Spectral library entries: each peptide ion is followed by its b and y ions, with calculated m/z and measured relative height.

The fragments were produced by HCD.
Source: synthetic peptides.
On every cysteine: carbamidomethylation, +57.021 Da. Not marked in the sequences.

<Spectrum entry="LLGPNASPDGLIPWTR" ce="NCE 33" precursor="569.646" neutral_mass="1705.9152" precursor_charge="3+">
<mz_array>175.119 227.175 276.167 280.153 462.246 559.299 566.330 653.362 672.383 842.488 922.463 957.515 1035.547 1054.568</mz_array>
<intensity_array>2469 337 400 2544 972 10000 488 757 713 481 1475 409 421 286</intensity_array>
<ion>"y1" "b2" "y2" "y4 2+" "y3" "y4" "b6" "b7" "y5" "y7" "b10" "y8" "b11" "y9"</ion>
</Spectrum>

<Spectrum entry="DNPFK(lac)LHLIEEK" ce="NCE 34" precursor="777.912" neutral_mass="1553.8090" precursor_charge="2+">
<mz_array>147.113 230.077 276.155 327.130 405.198 474.198 518.282 631.366 663.377 768.425 881.509 924.457 1037.542 1081.625 1228.694 1325.746</mz_array>
<intensity_array>8618 10000 4353 3279 3118 1731 3967 3904 7832 8926 8506 1565 1890 5591 4204 4622</intensity_array>
<ion>"y1" "b2" "y2" "b3" "y3" "b4" "y4" "y5" "y10 2+" "y6" "y7" "b7" "b8" "y8" "y9" "y10"</ion>
</Spectrum>

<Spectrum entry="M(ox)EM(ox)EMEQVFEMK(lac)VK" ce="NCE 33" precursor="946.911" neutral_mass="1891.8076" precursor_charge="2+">
<mz_array>147.113 246.181 277.085 424.121 446.297 553.163 577.338 706.380 853.449 952.517 1080.576 1209.618</mz_array>
<intensity_array>3000 1273 10000 1538 1311 2042 2469 1802 3291 2137 1613 958</intensity_array>
<ion>"y1" "y2" "b2" "b3" "y3" "b4" "y4" "y5" "y6" "y7" "y8" "y9"</ion>
</Spectrum>

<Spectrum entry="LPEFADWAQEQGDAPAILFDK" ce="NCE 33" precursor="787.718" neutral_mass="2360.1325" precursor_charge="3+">
<mz_array>147.113 211.144 262.140 340.187 402.237 409.208 487.255 522.292 558.292 635.376 673.319 706.413 803.466 859.398 874.503 902.431 930.436 989.530 1046.552 1058.494 1174.610 1187.537 1303.653 1487.644</mz_array>
<intensity_array>1896 805 2827 1378 2888 5024 826 6519 1349 2386 3811 1378 10000 3711 3887 621 3376 1743 7744 2422 1444 603 955 329</intensity_array>
<ion>"y1" "b2" "y2" "b3" "y7 2+" "y3" "b4" "y4" "b5" "y5" "b6" "y6" "y7" "b7" "y8" "y16 2+" "b8" "y9" "y10" "b9" "y11" "b10" "y12" "b13"</ion>
</Spectrum>

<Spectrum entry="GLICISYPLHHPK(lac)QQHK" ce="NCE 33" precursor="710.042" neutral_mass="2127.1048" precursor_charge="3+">
<mz_array>147.113 171.113 284.172 284.197 412.230 444.228 487.762 556.291 661.360 742.891 786.408 837.458 842.950 974.517 1111.576 1224.660 1321.712</mz_array>
<intensity_array>1412 2759 1842 2822 808 388 883 2181 8794 2222 7437 10000 5044 4143 1505 608 3030</intensity_array>
<ion>"y1" "b2" "y2" "b3" "y3" "b4" "y7 2+" "y8 2+" "y10 2+" "y11 2+" "y12 2+" "y6" "y13 2+" "y7" "y8" "y9" "y10"</ion>
</Spectrum>

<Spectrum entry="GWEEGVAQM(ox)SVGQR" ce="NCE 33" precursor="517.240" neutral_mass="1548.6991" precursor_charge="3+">
<mz_array>175.119 244.108 303.178 347.171 360.199 373.151 411.200 446.719 459.267 502.193 546.299 559.215 658.283 693.335 729.320 821.393 857.379 892.431 991.499 1048.520</mz_array>
<intensity_array>2230 9365 619 195 8511 1056 491 455 3792 529 10000 540 5547 5454 544 2349 578 3489 226 479</intensity_array>
<ion>"y1" "b2" "y2" "y6 2+" "y3" "b3" "y7 2+" "y8 2+" "y4" "b4" "y5" "b5" "b6" "y6" "b7" "y7" "b8" "y8" "y9" "y10"</ion>
</Spectrum>

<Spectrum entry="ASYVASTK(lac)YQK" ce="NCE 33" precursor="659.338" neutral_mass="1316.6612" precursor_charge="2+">
<mz_array>147.113 159.076 275.171 322.140 421.208 438.235 638.351 739.398 826.430 880.441 897.468 996.536 1159.599</mz_array>
<intensity_array>5884 538 887 1646 566 2018 1075 1381 4844 811 10000 2891 698</intensity_array>
<ion>"y1" "b2" "y2" "b3" "b4" "y3" "y4" "y5" "y6" "b8" "y7" "y8" "y9"</ion>
</Spectrum>